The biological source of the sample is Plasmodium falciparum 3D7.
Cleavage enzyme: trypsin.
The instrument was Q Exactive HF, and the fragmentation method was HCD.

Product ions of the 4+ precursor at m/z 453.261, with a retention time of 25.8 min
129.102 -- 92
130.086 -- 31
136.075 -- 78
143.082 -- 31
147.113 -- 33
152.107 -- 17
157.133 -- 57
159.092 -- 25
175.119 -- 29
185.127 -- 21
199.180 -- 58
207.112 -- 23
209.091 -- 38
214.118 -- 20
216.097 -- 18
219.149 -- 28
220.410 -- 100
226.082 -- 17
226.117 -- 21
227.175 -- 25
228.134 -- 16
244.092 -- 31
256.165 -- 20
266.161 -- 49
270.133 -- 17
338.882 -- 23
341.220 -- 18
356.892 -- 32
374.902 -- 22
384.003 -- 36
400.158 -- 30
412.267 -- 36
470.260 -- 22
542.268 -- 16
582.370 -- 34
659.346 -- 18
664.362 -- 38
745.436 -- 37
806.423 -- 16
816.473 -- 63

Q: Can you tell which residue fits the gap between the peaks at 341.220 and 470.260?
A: Gap: 129.040 | Match: glutamate (E) | Residue mass: 129.043

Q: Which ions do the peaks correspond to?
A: y1 = 147.113; y3 = 412.267; y5 = 582.370; y6 = 745.436; y7 = 816.473; b2 = 227.175; b3 = 341.220; b4 = 470.260; y1-H2O = 129.102; y1-NH3 = 130.086; a2 = 199.180; internal AAA = 214.118; internal AAI = 256.165; Y immonium = 136.075

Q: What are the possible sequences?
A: IINEPTAAAIAYGLHKK, probability 0.99

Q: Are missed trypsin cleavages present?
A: 1, after K16.

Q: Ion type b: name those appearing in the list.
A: b2, b3 and b4.

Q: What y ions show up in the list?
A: y1, y3, y5, y6 and y7.